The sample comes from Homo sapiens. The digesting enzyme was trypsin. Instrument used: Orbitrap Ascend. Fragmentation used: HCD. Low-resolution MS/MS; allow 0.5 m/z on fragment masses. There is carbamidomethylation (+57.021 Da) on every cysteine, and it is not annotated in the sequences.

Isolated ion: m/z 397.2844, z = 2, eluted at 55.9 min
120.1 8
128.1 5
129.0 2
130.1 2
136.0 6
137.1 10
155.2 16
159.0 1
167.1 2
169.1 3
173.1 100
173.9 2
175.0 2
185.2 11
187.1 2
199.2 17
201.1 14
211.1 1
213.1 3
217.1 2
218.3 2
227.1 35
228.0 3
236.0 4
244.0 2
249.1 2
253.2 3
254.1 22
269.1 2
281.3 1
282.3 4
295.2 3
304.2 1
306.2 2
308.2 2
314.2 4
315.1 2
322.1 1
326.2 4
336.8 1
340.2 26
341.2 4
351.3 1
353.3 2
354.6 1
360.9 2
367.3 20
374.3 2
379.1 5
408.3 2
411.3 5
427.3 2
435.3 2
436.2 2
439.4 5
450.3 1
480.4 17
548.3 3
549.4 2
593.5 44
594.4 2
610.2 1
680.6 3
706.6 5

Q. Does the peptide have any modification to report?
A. Yes, modified as follows: a heavy SILAC label on K7.

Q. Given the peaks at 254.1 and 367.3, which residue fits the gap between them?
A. For a gap of 113.2, the match is leucine or isoleucine (L/I), with residue mass 113.1.

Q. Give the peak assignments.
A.
y1-H2O: 137.1
y1: 155.2
a2: 173.1
b2: 201.1
y2: 254.1
b3: 314.2
y3: 367.3
y4: 480.4
y5: 593.5
y5 isotope: 594.4
y6: 706.6

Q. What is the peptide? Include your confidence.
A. SLLLLVK[Label:13C(6)15N(2)], probability 99%

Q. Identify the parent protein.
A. Nucleoporin NDC1 (NDC1, Q9BTX1), residues 208 to 214.